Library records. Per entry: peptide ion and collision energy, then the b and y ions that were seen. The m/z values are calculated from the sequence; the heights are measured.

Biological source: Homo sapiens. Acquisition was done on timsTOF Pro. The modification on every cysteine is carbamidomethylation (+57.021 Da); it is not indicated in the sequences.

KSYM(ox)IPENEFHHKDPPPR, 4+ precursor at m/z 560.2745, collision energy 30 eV
263.620=0.198 b4++
272.172=0.225 y2+
355.203=0.300 y6++
369.224=0.185 y3+
379.198=0.204 b3+
423.733=0.172 y7++
466.277=1.000 y4+
490.231=0.086 b8++
526.233=0.209 b4+
581.304=0.062 y5+
628.287=0.121 b10++
639.317=0.102 b5+
687.339=0.118 y11++
709.399=0.147 y6+
751.860=0.244 y12++
800.387=0.145 y13++
829.393=0.067 b13++
846.458=0.115 y7+
865.412=0.089 b7+
935.433=0.174 b15++
979.455=0.064 b8+
983.517=0.102 y8+

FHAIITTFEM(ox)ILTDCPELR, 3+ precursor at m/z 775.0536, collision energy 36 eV
285.135=0.479 b2+
288.203=0.316 y2+
356.172=0.304 b3+
395.182=0.479 y6++
417.246=0.058 y3+
445.705=0.562 y7++
466.255=0.374 b8++
469.256=0.374 b4+
502.247=0.415 y8++
514.298=0.620 y4+
530.777=0.637 b9++
582.340=0.485 b5+
604.294=0.345 b10++
632.307=0.298 y10++
674.329=0.667 y5+
683.388=0.526 b6+
717.378=0.404 b12++
784.435=0.351 b7+
789.356=0.474 y6+
820.887=0.316 y13++
890.404=1.000 y7+
931.504=0.246 b8+
1003.488=0.386 y8+
1060.546=0.269 b9+
1116.572=0.251 y9+
1207.582=0.433 b10+
1392.650=0.263 y11+
1433.750=0.228 b12+

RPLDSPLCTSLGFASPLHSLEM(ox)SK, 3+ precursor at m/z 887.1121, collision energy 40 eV
254.161=0.446 b2+
470.239=1.000 b8++
482.272=0.609 b4+
520.763=0.727 b9++
569.304=0.091 b5+
572.787=0.563 y10++
779.441=0.418 b7+
801.901=0.655 b15++
939.472=0.255 b8+
997.490=0.618 y18++
1040.519=0.945 b9+
1140.078=0.209 b21++
1215.604=0.446 y11+
1257.112=0.809 b23++

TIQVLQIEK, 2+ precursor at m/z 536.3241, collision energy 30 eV
215.139=1.000 b2+
343.198=0.675 b3+
389.239=0.562 y3+
442.266=0.562 b4+
517.298=0.725 y4+
630.382=0.612 y5+
729.451=0.663 y6+
857.509=0.288 y7+

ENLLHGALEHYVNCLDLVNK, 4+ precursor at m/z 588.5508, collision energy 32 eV
244.093=0.389 b2+
261.156=0.692 y2+
357.177=0.222 b3+
360.224=0.616 y3+
473.308=0.454 y4+
488.250=0.470 y8++
557.786=0.406 b10++
588.335=1.000 y5+
607.320=0.054 b5+
639.317=0.313 b11++
664.341=0.270 b6+
688.852=0.254 b12++
701.419=0.222 y6+
735.378=0.362 b7+
745.873=0.254 b13++
825.888=0.260 b14++
861.450=0.313 y7+
872.938=0.200 y15++
939.944=0.141 b16++
975.493=0.232 y8+
977.505=0.205 b9+
1074.561=0.406 y9+

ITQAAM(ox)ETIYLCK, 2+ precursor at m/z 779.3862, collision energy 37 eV
307.143=0.284 y2+
343.198=0.353 b3+
414.235=0.784 b4+
420.228=0.642 y3+
485.272=0.284 b5+
583.291=1.000 y4+
632.307=0.111 b6+
696.375=0.053 y5+
761.350=0.216 b7+
797.423=0.321 y6+
862.398=0.290 b8+
926.465=0.295 y7+
975.482=0.053 b9+
1073.501=0.321 y8+
1138.545=0.058 b10+
1144.538=0.189 y9+
1215.575=0.311 y10+
1444.681=0.132 y12+

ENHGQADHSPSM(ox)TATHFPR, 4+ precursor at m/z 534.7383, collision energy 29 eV
272.172=0.172 y2+
278.653=0.392 y4++
329.177=0.261 y5++
364.696=0.277 y6++
381.152=0.255 b3+
415.219=0.287 y7++
419.240=0.458 y3+
438.173=0.369 b4+
445.181=0.124 b8++
488.697=0.204 b9++
488.737=0.226 y8++
532.253=0.283 y9++
537.223=0.414 b10++
556.299=1.000 y4+
566.232=0.076 b5+
580.739=0.369 b11++
580.779=0.290 y10++
624.296=0.035 y11++
637.269=0.220 b6+
657.347=0.751 y5+
692.825=0.111 y12++
704.781=0.369 b13++
728.384=0.283 y6+
750.338=0.172 y13++
752.296=0.188 b7+
785.857=0.398 y14++
829.432=0.427 y7+
878.397=0.035 y16++
889.355=0.124 b8+
976.387=0.146 b9+
976.467=0.134 y8+
1063.499=0.143 y9+
1160.472=0.070 b11+
1160.552=0.153 y10+

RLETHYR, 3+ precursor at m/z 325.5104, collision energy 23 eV
270.192=0.585 b2+
338.182=1.000 y2+
399.235=0.534 b3+
409.711=0.551 y6++
475.241=0.610 y3+
500.283=0.500 b4+
576.289=0.271 y4+

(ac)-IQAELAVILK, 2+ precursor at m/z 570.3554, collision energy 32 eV
284.160=0.270 b2+
355.198=0.520 b3+
373.281=0.790 y3+
472.349=0.230 y4+
484.240=0.230 b4+
543.386=0.310 y5+
597.324=1.000 b5+
656.471=0.310 y6+
785.513=0.490 y7+
856.550=0.230 y8+
984.609=0.110 y9+

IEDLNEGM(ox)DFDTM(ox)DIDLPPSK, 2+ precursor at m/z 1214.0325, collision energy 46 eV
331.198=0.140 y3+
358.161=0.457 b3+
428.250=1.000 y4+
471.245=0.288 b4+
541.334=0.317 y5+
585.288=0.045 b5+
656.361=0.218 y6+
714.330=0.255 b6+
769.445=0.144 y7+
771.352=0.103 b7+
884.472=0.206 y8+
918.387=0.123 b8+
1033.414=0.407 b9+
1132.555=0.041 y10+
1180.483=0.103 b10+
1247.582=0.189 y11+
1394.651=0.045 y12+
1656.713=0.095 y14+